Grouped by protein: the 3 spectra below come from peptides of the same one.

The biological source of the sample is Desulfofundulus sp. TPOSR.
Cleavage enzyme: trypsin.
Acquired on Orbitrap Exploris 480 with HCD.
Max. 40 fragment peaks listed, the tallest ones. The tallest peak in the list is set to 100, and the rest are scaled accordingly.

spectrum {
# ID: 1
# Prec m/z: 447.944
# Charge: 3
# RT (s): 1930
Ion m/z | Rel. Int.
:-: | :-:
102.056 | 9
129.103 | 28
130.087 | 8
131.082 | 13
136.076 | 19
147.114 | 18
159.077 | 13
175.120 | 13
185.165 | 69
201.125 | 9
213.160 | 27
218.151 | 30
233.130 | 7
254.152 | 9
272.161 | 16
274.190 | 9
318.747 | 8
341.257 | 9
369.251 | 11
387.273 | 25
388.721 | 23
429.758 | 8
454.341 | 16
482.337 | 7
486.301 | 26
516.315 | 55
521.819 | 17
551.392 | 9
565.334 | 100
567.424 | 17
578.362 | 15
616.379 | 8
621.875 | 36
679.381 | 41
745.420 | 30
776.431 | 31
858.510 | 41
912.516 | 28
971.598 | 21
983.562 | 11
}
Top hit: VLSALIERLEAK - confident
Annotation:
* 102.056 = imm. E
* 129.103 = y1-H2O+
* 130.087 = y1-NH3+
* 131.082 = internal-SA-CO
* 147.114 = y1+
* 159.077 = internal-SA
* 185.165 = a2+
* 201.125 = y2-NH3+
* 213.160 = b2+
* 218.151 = y2+
* 254.152 = internal-LSA-H2O
* 272.161 = internal-LSA
* 429.758 = y7++
* 486.301 = y8++
* 521.819 = y9++
* 565.334 = y10++
* 616.379 = y5+
* 621.875 = y11++
* 745.420 = y6+
* 858.510 = y7+
* 971.598 = y8+
Likely also present: LKVILPYEIVR/3 at m/z 448.29, with y1+ 175.120, y2+ 274.190, b3+ 341.257, y3+ 387.273, b4+ 454.341, y4+ 516.315, b5+ 567.424, y5+ 679.381, y6+ 776.431

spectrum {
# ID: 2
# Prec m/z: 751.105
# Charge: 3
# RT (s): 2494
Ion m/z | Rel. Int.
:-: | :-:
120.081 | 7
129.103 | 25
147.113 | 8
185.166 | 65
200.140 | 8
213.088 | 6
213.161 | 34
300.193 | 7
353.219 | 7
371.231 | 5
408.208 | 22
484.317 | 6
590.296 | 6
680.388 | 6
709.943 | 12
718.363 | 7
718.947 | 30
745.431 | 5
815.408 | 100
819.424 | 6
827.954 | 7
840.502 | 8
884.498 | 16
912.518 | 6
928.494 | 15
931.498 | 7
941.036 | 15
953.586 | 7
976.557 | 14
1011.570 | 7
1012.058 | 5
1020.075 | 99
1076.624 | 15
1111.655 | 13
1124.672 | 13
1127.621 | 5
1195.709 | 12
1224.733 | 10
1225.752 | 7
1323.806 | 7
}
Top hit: VLSALIERLEAKLPGAWQEK - confident
Annotation:
* 129.103 = y1-H2O+
* 147.113 = y1+
* 185.166 = a2+
* 200.140 = internal-AK
* 213.161 = b2+
* 300.193 = b3+
* 353.219 = b4-H2O+
* 371.231 = b4+
* 408.208 = y7++
* 484.317 = b5+
* 590.296 = y4+
* 680.388 = y18+++
* 709.943 = b13-H2O++
* 718.947 = b13++
* 745.431 = p-NH3+++
* 815.408 = y7+
* 827.954 = y14++
* 884.498 = y15++
* 928.494 = y8+
* 941.036 = y16++
* 976.557 = y17++
* 1020.075 = y18++
* 1076.624 = y19++
* 1124.672 = b10+
* 1127.621 = y10+
* 1195.709 = b11+
* 1323.806 = b12+

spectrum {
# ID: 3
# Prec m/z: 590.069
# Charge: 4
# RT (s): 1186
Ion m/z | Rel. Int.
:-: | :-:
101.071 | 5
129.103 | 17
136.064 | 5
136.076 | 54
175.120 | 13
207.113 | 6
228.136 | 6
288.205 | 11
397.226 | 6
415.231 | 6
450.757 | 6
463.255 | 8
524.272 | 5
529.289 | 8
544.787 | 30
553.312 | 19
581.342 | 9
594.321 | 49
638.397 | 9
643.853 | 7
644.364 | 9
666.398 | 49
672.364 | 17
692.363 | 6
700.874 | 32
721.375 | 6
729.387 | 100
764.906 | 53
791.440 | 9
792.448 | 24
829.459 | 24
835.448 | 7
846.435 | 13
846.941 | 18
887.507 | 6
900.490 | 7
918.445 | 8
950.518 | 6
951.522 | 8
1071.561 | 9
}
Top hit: AERPVIYAGGGVVYSGAHRELR - confident
Annotation:
* 136.076 = imm. Y
* 175.120 = y1+
* 288.205 = y2+
* 415.231 = b7++
* 450.757 = b8++
* 463.255 = y8++
* 544.787 = y9++
* 553.312 = b5+
* 594.321 = y10++
* 638.397 = a6+
* 643.853 = y11++
* 666.398 = b6+
* 672.364 = y12++
* 692.363 = y13-NH3++
* 700.874 = y13++
* 729.387 = y14++
* 764.906 = y15++
* 829.459 = b7+
* 846.435 = y16++
* 846.941 = y16++ isotope
* 900.490 = b8+
* 1071.561 = b11+

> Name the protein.
Acetolactate synthase (SAMN02745219_01104, A0A1M6E5E3, Desulfofundulus thermosubterraneus).

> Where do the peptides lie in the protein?
AERPVIYAGGGVVYSGAHRELR (202-223), VLSALIERLEAK (323-334), VLSALIERLEAKLPGAWQEK (323-342).

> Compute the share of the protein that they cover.
The covered part amounts to 42 of 552 residues (8%).